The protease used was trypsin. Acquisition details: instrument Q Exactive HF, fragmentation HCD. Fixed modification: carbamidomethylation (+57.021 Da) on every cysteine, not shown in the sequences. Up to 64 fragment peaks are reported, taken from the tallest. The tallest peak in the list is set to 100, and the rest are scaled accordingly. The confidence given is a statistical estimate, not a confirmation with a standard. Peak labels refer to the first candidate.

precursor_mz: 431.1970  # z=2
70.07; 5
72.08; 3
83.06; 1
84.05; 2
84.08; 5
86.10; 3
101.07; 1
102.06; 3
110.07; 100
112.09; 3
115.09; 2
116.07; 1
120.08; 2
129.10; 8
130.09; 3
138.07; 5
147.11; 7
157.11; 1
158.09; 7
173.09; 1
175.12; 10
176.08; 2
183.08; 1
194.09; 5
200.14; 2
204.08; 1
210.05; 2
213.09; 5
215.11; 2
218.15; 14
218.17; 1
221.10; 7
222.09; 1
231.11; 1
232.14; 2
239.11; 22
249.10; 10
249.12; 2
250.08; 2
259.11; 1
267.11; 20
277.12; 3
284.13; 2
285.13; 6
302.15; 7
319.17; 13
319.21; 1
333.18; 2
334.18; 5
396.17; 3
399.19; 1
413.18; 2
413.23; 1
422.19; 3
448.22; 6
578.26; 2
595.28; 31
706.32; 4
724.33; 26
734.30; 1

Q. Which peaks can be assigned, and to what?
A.
175.12 y1
232.14 y2
319.17 y3
448.22 y4
595.28 y5
724.33 y6
267.11 b2
157.11 y1-H2O
158.09 y1-NH3
215.11 y2-NH3
302.15 y3-NH3
578.26 y5-NH3
706.32 y6-H2O
249.10 b2-H2O
396.17 b3-H2O
239.11 a2
422.19 precursor-H2O++
249.12 internal EF-CO
259.11 internal EF-H2O
277.12 internal EF
84.05 immonium E-H2O
102.06 immonium E
110.07 immonium H
112.09 immonium R-NH3
120.08 immonium F

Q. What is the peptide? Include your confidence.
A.
  HEFESGR - very strong